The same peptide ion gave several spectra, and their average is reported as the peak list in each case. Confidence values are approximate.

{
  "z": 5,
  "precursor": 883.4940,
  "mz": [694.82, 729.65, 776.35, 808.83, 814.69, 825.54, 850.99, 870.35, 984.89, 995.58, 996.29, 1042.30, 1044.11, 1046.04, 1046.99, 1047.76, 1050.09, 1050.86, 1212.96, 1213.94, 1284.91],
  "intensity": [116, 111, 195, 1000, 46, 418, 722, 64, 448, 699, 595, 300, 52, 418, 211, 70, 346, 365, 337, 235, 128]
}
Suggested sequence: [iTRAQ8plex]-TLFFLSDDSTLRPVAIELTC[Carbamidomethyl]PPNINK[iTRAQ8plex]PQWK[iTRAQ8plex]
Confidence: 60%
Could also be: n/a
Explained peaks: 850.99 (b12++), 984.89 (b15++), 1046.04 (y12++), 1212.96 (b19++)

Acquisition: Derived from Arabidopsis thaliana. Fragmentation was carried out by CID. MS2 resolution: low (0.5 m/z tolerance).